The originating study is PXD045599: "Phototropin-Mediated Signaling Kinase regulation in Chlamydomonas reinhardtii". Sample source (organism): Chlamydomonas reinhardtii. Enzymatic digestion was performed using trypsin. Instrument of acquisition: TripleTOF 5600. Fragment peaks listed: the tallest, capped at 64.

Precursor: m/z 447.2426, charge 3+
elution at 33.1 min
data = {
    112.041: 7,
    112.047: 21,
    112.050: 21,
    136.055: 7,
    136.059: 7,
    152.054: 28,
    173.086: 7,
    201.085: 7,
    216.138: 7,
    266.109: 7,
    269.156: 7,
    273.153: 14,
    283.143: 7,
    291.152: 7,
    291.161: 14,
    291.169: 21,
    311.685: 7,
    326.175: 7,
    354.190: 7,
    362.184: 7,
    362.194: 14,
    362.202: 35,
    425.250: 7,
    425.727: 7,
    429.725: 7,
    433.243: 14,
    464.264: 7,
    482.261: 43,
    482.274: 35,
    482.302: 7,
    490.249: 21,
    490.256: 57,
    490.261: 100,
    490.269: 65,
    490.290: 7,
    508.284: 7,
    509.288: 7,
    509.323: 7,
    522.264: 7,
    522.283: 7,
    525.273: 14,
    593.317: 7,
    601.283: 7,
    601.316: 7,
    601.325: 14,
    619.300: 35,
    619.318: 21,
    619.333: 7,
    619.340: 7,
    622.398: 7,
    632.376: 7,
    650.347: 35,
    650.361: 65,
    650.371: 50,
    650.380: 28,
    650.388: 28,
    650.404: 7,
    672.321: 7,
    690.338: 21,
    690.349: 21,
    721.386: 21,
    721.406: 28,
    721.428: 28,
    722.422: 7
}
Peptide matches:
1. KGPAAGPAAEGAAGSK, probability 99%
Bond coverage: 8 of 15
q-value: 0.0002
From protein: Uncharacterized protein (CHLRE_03g193150v5, A8IWG9)
Taxon: Chlamydomonas reinhardtii
Precursor neutral mass: 1338.706 Da
Matched peaks: 216.138 (y2-H2O), 273.153 (y3-H2O), 291.169 (y3), 362.202 (y4), 425.250 (b5), 425.727 (b10++), 429.725 (y10++), 433.243 (y5), 464.264 (b6-H2O), 482.274 (b6), 490.261 (y6), 525.273 (b13++), 601.283 (y7-H2O), 619.300 (y7), 650.361 (b8), 672.321 (y8-H2O), 690.338 (y8), 721.406 (b9)